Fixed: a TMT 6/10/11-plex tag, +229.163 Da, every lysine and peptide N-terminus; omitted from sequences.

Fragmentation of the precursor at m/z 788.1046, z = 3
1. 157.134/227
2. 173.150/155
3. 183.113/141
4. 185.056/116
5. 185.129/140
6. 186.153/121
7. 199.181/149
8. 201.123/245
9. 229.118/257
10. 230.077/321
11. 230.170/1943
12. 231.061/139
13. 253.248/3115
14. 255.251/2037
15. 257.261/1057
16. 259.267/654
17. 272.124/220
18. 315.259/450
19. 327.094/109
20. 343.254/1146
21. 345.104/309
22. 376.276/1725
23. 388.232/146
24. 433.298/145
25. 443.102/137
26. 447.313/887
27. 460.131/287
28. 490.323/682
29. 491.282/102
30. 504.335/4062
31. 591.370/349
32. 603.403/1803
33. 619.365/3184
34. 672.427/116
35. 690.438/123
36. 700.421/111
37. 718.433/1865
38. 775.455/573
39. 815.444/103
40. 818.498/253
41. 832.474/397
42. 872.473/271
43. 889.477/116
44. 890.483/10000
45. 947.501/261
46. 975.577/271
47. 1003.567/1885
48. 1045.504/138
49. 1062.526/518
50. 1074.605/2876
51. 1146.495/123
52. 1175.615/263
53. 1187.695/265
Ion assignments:
376.276 y1 +K
447.313 y2 +A
504.335 y3 +G
603.403 y4 +V
832.474 y6 +ND
947.501 y7 +D
1062.526 y8 +D
1175.615 y9 +L
872.473 y15++
343.254 b1 +I
490.323 b2 +F
619.365 b3 +E
718.433 b4 +V
775.455 b5 +G
890.483 b6 +D
1003.567 b7 +I
1074.605 b8 +A
1187.695 b9 +I
815.444 y6-NH3
1045.504 y8-NH3
700.421 b4-H2O
315.259 a1
591.370 a3
690.438 a4
975.577 a7
157.134 int(IA-CO)
185.129 int(IA)
201.123 int(EV-CO)
229.118 int(EV)
230.077 int(DN)
231.061 int(DD)
272.124 int(VGD)
345.104 int(DDN)
460.131 int(DDND)
230.170 intact tag
Best hit: IFEVGDIAILDDNDVGAK
Match confidence: 0.99
Error: +3.7 ppm | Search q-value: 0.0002 | Protein: phenylalanine--tRNA ligase (KIW84_041513, A0A9D4X9V9) | Protein positions: 486-503 | Organism: Pisum sativum

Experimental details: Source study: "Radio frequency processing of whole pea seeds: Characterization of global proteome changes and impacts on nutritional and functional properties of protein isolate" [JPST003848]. In terms of species, the sample is from Lathyrus oleraceus subsp. oleraceus. Sample conditions: material: seed protein isolate. The peptides result from digestion with trypsin. The instrument in this experiment was Q Exactive.